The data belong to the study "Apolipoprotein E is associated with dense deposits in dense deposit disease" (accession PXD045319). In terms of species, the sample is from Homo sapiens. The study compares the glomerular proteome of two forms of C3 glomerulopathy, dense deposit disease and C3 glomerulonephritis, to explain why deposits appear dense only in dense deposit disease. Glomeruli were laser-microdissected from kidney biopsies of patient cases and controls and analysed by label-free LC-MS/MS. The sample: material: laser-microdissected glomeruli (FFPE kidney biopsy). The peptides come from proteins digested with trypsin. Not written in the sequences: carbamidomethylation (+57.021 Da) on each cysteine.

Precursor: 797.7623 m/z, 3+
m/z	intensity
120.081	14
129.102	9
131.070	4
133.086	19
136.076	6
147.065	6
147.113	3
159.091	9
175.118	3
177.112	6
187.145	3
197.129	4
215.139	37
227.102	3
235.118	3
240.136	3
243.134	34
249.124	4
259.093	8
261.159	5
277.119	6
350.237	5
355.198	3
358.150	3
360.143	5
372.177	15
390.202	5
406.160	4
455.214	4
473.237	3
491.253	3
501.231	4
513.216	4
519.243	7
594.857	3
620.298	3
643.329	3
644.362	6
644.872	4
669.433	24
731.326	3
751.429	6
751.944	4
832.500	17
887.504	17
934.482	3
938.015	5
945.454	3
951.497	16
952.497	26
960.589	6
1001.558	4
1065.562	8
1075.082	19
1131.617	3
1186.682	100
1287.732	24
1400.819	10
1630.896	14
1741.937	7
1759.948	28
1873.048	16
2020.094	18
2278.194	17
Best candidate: IEEFLEETLTPEKYPK(+42.01)LAAK, probable
Calculated monoisotopic mass: 2390.2621 Da; Bond coverage: 14 of 19; Residues the ladder does not order: P11-E12, P15-A19
Assigned peaks:
y1 +K 147.113
y6 669.433
y7 +Y 832.500
y8 +K 960.589
y10 +PE 1186.682
y11 +T 1287.732
y11++ 644.362
y12 +L 1400.819
y13++ +T 751.429
y14 +E 1630.896
y15 +E 1759.948
y16 +L 1873.048
y17 +F 2020.094
y18++ +E 1075.082
y19 +E 2278.194
b2 +IE 243.134
b3 +E 372.177
b4 +F 519.243
y1-H2O 129.102
y15-H2O 1741.937
y17-H2O++ 1001.558
b4-H2O 501.231
a2 215.139
a4 491.253
int. PE 227.102
int. EF-CO 249.124
int. EE 259.093
int. FL 261.159
int. EF 277.119
int. PEK 355.198
int. EET 360.143
int. EFL 390.202
int. EEF 406.160
F immonium 120.081
Y immonium 136.076